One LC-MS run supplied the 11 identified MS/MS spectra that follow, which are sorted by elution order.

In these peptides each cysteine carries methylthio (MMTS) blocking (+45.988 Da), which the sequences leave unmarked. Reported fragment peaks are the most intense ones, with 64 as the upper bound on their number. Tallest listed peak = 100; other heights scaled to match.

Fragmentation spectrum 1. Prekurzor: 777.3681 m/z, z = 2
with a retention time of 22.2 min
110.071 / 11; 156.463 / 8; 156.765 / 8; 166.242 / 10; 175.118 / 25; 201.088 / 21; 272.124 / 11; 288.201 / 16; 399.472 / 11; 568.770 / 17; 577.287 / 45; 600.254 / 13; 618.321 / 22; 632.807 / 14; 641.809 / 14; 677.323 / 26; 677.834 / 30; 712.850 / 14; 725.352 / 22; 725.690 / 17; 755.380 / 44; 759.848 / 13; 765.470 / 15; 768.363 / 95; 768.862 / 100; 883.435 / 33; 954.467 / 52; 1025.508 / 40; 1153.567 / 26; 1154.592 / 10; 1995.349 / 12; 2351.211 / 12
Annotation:
175.118 → y1
288.201 → y2
618.321 → y5
755.380 → y6
883.435 → y7
954.467 → y8
1025.508 → y9
1153.567 → y10
577.287 → y10++
641.809 → y11++
677.323 → y12++
712.850 → y13++
201.088 → b2
272.124 → b3
600.254 → b6
568.770 → y10-NH3++
632.807 → y11-H2O++
768.363 → p-H2O++
768.862 → p-NH3++
110.071 → imm(H)
Candidates: {"EAAEQAAQHNSELR": 0.99}
Elemental formula: C62H100N22O25
Monoisotopic mass: 1552.7230 Da
Species: Rattus norvegicus
Neutral mass: 1552.722 Da

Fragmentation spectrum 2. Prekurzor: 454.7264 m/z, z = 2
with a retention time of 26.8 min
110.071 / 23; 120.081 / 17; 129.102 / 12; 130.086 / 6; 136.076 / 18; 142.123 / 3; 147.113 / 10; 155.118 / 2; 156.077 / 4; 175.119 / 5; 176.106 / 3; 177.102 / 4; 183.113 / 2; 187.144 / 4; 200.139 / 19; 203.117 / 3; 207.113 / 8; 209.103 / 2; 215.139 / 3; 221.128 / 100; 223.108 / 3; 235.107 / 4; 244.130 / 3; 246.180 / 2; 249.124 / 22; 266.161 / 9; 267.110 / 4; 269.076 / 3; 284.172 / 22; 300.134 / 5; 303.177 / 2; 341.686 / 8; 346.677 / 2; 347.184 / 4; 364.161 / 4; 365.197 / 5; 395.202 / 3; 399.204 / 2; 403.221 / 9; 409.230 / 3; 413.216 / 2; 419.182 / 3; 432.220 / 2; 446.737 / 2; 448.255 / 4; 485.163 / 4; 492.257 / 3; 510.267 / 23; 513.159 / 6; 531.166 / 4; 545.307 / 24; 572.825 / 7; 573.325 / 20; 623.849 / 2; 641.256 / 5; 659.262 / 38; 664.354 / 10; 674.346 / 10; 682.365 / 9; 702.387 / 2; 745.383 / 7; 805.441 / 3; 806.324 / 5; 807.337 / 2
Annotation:
175.119 → y1
303.177 → y2
432.220 → y3
545.307 → y4
674.346 → y5
745.383 → y6
235.107 → b2
207.113 → a2
136.076 → imm(Y)
Candidates: {"YAELEQR": 0.90}
Elemental formula: C39H61N11O14
Monoisotopic mass: 907.4399 Da
Species: Rattus norvegicus
Neutral mass: 907.438 Da

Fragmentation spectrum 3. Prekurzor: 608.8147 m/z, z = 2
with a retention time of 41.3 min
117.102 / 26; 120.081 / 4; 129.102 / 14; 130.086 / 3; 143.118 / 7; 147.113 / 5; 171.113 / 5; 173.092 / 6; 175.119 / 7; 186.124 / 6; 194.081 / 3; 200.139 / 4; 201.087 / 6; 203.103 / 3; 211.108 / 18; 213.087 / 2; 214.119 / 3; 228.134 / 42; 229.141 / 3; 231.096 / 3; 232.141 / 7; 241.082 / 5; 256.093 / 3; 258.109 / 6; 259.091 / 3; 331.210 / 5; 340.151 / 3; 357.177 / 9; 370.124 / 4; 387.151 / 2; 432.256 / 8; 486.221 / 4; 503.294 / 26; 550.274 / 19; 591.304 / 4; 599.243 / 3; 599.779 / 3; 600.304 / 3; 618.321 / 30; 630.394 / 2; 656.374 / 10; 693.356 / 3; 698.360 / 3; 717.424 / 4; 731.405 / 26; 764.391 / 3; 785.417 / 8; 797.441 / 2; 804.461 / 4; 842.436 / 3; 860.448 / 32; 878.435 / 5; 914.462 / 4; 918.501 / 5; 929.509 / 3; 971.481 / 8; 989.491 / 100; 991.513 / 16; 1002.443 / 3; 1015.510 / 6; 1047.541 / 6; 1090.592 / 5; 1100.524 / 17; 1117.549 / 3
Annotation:
175.119 → y1
232.141 → y2
331.210 → y3
432.256 → y4
503.294 → y5
618.321 → y6
731.405 → y7
860.448 → y8
989.491 → y9
1117.549 → y10
228.134 → b2
357.177 → b3
486.221 → b4
842.436 → y8-H2O
971.481 → y9-H2O
1100.524 → y10-NH3
550.274 → y10-H2O++
211.108 → b2-NH3
340.151 → b3-NH3
200.139 → a2
600.304 → p-NH3++
173.092 → int. AT
231.096 → int. EE-CO
241.082 → int. EE-H2O
258.109 → int. QE
259.091 → int. EE
387.151 → int. QEE
229.141 → b2 isotope
Candidates: {"VQEELDATVGR": 0.99}
Elemental formula: C50H85N15O20
Monoisotopic mass: 1215.6095 Da
Species: Rattus norvegicus
Neutral mass: 1215.615 Da
Probable co-eluting peptide: AETEEGPDVLR [z=2] - b2 201.087, y6 656.374, y7 785.417, y8 914.462, y9 1015.510

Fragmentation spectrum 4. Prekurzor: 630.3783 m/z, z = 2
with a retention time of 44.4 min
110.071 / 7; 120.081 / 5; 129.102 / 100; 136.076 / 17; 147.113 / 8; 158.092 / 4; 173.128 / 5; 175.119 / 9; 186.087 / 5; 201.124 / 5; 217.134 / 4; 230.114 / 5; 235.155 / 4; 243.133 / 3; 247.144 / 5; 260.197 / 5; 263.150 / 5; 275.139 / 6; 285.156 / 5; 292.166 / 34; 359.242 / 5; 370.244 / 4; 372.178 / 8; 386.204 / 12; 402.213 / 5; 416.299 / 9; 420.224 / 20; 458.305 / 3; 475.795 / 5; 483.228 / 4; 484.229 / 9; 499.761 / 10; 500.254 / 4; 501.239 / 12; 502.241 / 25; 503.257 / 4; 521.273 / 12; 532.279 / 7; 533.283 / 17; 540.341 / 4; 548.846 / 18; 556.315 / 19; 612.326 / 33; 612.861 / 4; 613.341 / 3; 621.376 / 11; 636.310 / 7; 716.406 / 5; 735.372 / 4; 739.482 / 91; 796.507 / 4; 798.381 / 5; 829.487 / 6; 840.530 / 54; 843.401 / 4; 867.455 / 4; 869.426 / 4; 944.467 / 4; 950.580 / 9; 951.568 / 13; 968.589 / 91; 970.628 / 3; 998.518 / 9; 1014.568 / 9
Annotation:
175.119 → y1
359.242 → y3
458.305 → y4
739.482 → y7
370.244 → y7++
840.530 → y8
968.589 → y9
548.846 → y10++
292.166 → b2
420.224 → b3
521.273 → b4
158.092 → y1-NH3
950.580 → y9-H2O
951.568 → y9-NH3
475.795 → y9-H2O++
275.139 → b2-NH3
402.213 → b3-H2O
503.257 → b4-H2O
621.376 → p-H2O++
230.114 → int. QT
136.076 → imm(Y)
Candidates: {"YKQTPALVALR": 0.99}
Elemental formula: C58H98N16O15
Monoisotopic mass: 1258.7398 Da
Species: Rattus norvegicus
Neutral mass: 1258.742 Da
Probable co-eluting peptide: FPGQLNADLRK [z=2] - y1 147.113, y3 416.299, y6 716.406, y7 829.487, b8 843.401, y9 1014.568

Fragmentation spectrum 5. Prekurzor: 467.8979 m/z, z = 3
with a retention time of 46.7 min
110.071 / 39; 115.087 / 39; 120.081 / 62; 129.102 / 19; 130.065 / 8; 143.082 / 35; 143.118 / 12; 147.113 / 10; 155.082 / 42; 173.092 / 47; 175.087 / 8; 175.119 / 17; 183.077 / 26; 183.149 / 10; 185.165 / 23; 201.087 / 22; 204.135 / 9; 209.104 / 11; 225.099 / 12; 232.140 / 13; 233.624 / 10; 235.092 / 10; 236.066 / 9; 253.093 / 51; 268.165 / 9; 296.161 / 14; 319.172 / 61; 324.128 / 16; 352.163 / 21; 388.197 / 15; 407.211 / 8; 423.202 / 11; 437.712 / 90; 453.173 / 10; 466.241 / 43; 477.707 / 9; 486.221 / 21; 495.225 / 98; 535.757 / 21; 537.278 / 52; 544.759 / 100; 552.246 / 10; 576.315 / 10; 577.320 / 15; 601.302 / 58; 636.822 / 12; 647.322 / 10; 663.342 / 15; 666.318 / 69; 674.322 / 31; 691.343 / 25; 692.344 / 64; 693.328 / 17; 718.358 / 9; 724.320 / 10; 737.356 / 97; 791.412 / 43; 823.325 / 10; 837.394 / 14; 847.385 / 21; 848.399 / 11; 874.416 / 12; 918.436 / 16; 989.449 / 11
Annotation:
175.119 → y1
232.140 → y2
319.172 → y3
466.241 → y4
233.624 → y4++
537.278 → y5
666.318 → y6
737.356 → y7
874.416 → y8
437.712 → y8++
989.449 → y9
495.225 → y9++
544.759 → y10++
601.302 → y11++
636.822 → y12++
201.087 → b2
486.221 → y9-H2O++
535.757 → y10-H2O++
183.077 → b2-H2O
296.161 → b3-H2O
718.358 → b7-H2O
918.436 → b9-H2O
173.092 → a2
209.104 → int. HA
225.099 → int. DH-CO
253.093 → int. DH
324.128 → int. DHA
352.163 → int. VDH
453.173 → int. DHAE
110.071 → imm(H)
120.081 → imm(F)
Candidates: {"EALVDHAEAFSGR": 0.99}
Elemental formula: C60H92N18O21
Monoisotopic mass: 1400.6684 Da
Neutral mass: 1400.672 Da

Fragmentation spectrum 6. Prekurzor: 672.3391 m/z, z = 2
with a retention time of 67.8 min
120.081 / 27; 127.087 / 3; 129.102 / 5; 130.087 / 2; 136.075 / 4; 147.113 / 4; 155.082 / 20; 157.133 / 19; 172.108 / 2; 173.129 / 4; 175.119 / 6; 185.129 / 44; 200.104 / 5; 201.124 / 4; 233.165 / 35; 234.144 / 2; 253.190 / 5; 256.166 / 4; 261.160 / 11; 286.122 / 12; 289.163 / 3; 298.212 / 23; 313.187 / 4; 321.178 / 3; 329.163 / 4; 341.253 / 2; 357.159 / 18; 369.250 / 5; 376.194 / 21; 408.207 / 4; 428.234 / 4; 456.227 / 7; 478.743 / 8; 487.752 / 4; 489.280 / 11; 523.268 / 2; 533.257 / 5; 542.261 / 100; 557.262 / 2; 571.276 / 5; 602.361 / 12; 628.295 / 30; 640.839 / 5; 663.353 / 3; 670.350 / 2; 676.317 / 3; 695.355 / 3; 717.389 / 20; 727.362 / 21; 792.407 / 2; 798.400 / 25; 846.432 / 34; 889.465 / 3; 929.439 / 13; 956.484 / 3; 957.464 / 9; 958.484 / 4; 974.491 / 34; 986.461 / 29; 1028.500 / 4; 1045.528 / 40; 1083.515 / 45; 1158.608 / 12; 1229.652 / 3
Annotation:
147.113 → y1
234.144 → y2
321.178 → y3
408.207 → y4
571.276 → y5
628.295 → y6
727.362 → y7
798.400 → y8
929.439 → y9
986.461 → y10
1083.515 → y11
542.261 → y11++
261.160 → b2
129.102 → y1-H2O
130.087 → y1-NH3
533.257 → y11-H2O++
233.165 → a2
127.087 → int. PG-CO
155.082 → int. PG
286.122 → int. PGM
357.159 → int. PGMA
456.227 → int. PGMAV
120.081 → imm(F)
136.075 → imm(Y)
Candidates: {"FLPGMAVGYSSSK": 0.99}
Elemental formula: C61H94N14O18S
Monoisotopic mass: 1342.6591 Da
Neutral mass: 1342.664 Da
Probable co-eluting peptide: LALAQEDLISNR [z=2] - y1 175.119, b2 185.129, y2 289.163, b3 298.212, b4 369.250, y3 376.194, y4 489.280, y5 602.361, y6 717.389, y7 846.432, y8 974.491, y9 1045.528, y10 1158.608, y11 1229.652

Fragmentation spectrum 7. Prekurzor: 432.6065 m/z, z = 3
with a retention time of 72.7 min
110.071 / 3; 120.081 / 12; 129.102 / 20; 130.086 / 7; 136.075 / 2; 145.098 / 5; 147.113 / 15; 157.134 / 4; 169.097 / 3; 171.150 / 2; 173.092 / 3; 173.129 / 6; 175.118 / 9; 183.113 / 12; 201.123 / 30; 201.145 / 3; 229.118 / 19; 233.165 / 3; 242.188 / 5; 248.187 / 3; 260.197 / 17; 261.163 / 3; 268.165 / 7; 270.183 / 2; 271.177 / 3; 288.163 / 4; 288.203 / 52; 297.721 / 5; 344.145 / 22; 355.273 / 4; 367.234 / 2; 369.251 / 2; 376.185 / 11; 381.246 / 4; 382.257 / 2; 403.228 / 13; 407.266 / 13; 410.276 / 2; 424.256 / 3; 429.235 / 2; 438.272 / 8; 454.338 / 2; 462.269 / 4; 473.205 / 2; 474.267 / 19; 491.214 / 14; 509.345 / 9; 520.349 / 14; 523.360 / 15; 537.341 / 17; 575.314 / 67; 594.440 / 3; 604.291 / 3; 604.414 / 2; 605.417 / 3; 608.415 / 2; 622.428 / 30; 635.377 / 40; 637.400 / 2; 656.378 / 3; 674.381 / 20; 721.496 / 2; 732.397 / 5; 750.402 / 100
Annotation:
175.118 → y1
288.203 → y2
403.228 → y3
474.267 → y4
575.314 → y5
288.163 → y5++
674.381 → y6
242.188 → b2
355.273 → b3
523.360 → b5
622.428 → b6
721.496 → b7
271.177 → y2-NH3
656.378 → y6-H2O
462.269 → y9-H2O++
604.414 → b6-H2O
268.165 → int. PAV
270.183 → int. AVV
367.234 → int. PAVV
381.246 → int. LPAV
410.276 → int. KLPA
Candidates: {"LKLPAVVTADLR": 0.99}
Elemental formula: C59H106N16O16
Monoisotopic mass: 1294.7973 Da
Species: Rattus norvegicus
Neutral mass: 1294.798 Da

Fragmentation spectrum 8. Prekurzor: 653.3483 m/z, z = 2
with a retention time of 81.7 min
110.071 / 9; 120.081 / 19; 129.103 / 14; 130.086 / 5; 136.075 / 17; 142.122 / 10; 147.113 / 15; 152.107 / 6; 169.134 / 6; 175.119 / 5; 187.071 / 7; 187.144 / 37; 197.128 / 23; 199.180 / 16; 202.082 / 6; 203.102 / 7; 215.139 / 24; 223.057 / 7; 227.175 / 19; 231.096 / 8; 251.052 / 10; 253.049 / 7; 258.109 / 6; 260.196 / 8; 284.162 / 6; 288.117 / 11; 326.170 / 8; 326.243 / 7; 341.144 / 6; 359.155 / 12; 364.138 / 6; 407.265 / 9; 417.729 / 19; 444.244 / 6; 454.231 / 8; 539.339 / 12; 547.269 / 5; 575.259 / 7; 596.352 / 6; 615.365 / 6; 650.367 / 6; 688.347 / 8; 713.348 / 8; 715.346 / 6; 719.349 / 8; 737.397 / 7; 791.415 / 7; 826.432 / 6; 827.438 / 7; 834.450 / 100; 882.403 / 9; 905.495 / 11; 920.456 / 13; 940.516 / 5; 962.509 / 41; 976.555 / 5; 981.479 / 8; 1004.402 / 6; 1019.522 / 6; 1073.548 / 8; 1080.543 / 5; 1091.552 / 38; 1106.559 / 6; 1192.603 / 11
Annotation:
147.113 → y1
260.196 → y2
407.265 → y3
650.367 → y5
737.397 → y6
834.450 → y7
417.729 → y7++
905.495 → y8
962.509 → y9
1091.552 → y10
1192.603 → y11
215.139 → b2
713.348 → b8
129.103 → y1-H2O
130.086 → y1-NH3
444.244 → y8-H2O++
1073.548 → y10-H2O
197.128 → b2-H2O
326.170 → b3-H2O
454.231 → b5-H2O
187.144 → a2
187.071 → int. EG
203.102 → int. TE-CO
231.096 → int. TE
258.109 → int. EGA
288.117 → int. TEG
359.155 → int. TEGA
575.259 → int. PSGWF
688.347 → int. PSGWFL
120.081 → imm(F)
Candidates: {"LTEGAPSGWFLK": 0.99}
Elemental formula: C62H92N14O17
Monoisotopic mass: 1304.6765 Da
Species: Rattus norvegicus
Neutral mass: 1304.682 Da
Probable co-eluting peptide: SNSVEMDWVLK [z=2] - b2 202.082, y6 791.415, y7 920.456, y8 1019.522, y9 1106.559

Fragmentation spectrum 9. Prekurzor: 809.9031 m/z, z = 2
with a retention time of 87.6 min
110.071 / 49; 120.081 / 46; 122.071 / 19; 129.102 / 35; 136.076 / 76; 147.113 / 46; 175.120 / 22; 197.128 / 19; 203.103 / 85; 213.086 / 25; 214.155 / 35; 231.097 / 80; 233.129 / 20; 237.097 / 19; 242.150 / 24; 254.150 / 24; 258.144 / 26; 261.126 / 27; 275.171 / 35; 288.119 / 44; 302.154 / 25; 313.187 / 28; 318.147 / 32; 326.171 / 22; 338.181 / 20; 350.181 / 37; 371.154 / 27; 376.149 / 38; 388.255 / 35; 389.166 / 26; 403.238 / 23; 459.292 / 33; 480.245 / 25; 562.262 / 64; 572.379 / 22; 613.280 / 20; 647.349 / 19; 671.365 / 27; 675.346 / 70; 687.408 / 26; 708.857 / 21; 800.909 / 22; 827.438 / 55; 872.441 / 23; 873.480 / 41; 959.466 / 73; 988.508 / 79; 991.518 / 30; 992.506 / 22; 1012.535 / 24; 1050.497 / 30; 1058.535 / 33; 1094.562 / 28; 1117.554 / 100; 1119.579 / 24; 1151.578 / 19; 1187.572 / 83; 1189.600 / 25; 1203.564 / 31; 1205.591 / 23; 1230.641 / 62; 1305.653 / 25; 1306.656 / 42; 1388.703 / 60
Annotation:
147.113 → y1
275.171 → y2
388.255 → y3
459.292 → y4
572.379 → y5
687.408 → y6
873.480 → y7
988.508 → y8
1117.554 → y9
1230.641 → y10
1388.703 → y12
231.097 → b2
288.119 → b3
389.166 → b4
129.102 → y1-H2O
258.144 → y2-NH3
213.086 → b2-H2O
371.154 → b4-H2O
613.280 → b6-H2O
203.103 → a2
313.187 → int. AIQ
Candidates: {"TEGTLEDWDLAIQK": 0.99}
Elemental formula: C71H111N17O26
Monoisotopic mass: 1617.7886 Da
Species: Rattus norvegicus
Neutral mass: 1617.792 Da

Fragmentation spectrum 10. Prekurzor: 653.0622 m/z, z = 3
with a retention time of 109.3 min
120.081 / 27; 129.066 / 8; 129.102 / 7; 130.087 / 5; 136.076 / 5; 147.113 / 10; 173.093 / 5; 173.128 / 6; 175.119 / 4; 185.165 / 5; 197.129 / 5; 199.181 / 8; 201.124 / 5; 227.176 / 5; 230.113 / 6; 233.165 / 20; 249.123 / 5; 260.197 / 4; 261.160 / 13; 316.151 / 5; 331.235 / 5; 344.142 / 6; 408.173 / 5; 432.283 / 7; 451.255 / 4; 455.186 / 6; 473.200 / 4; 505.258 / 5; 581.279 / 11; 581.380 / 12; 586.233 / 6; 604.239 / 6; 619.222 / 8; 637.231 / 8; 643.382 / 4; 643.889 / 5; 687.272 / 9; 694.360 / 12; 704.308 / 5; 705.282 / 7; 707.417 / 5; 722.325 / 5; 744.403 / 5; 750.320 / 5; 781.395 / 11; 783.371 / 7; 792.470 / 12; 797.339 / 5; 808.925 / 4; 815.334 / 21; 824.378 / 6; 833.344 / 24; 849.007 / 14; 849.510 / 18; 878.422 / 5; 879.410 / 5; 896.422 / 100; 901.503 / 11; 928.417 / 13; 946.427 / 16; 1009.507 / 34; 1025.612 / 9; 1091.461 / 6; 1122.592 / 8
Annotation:
175.119 → y1
581.380 → y5
1025.612 → y10
643.382 → y12++
707.417 → y13++
792.470 → y15++
849.007 → y16++
261.160 → b2
233.165 → a2
120.081 → imm(F)
643.889 → y12++ isotope
849.510 → y16++ isotope
Candidates: {"FLLGLQFLGTSAKPPLVR": 0.90}
Elemental formula: C94H153N23O22
Monoisotopic mass: 1956.1561 Da
Neutral mass: 1956.165 Da

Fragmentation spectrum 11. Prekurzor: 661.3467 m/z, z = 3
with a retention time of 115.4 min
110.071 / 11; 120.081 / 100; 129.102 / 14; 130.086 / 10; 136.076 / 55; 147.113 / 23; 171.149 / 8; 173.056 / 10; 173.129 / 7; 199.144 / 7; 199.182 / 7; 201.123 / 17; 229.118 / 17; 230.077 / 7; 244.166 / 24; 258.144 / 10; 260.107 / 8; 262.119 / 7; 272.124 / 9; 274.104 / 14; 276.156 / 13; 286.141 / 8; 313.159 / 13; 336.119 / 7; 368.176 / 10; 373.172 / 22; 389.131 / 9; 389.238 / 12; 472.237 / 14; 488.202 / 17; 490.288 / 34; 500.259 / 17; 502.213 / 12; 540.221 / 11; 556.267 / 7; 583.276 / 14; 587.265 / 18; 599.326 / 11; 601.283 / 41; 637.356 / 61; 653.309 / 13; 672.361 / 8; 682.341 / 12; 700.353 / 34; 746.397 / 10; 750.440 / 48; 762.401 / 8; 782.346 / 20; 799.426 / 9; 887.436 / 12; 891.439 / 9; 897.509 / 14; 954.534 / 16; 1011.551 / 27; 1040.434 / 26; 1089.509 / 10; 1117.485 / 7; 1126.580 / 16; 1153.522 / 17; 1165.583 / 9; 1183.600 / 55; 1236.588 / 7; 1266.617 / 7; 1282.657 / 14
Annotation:
147.113 → y1
276.156 → y2
389.238 → y3
490.288 → y4
637.356 → y5
750.440 → y6
897.509 → y7
954.534 → y8
1011.551 → y9
1126.580 → y10
1183.600 → y11
1282.657 → y12
229.118 → b2
373.172 → b4
502.213 → b5
601.283 → b6
700.353 → b7
799.426 → b8
129.102 → y1-H2O
130.086 → y1-NH3
258.144 → y2-H2O
1165.583 → y11-H2O
583.276 → b6-H2O
682.341 → b7-H2O
201.123 → a2
672.361 → a7
171.149 → int. VV-CO
173.056 → int. GD
199.144 → int. VV
230.077 → int. GDG
262.119 → int. GGF
272.124 → int. VGD
274.104 → int. SGE
286.141 → int. GEV
389.131 → int. DSGE
120.081 → imm(F)
Candidates: {"LDSGEVVVGDGGFLFTLEK": 0.99}
Elemental formula: C90H140N20O30
Monoisotopic mass: 1981.0044 Da
Species: Rattus norvegicus
Neutral mass: 1981.018 Da

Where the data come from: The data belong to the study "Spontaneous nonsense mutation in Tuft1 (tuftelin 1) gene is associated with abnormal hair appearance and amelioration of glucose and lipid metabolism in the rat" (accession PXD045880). In terms of species, the sample is from Rattus norvegicus. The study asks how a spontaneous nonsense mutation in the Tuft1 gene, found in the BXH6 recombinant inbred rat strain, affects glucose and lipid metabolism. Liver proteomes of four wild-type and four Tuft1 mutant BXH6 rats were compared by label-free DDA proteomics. Sample details: strain: BXH6 recombinant inbred; material: liver; genotype: wild type. Cleavage enzyme: trypsin. Measured on Orbitrap Exploris 480 (HCD).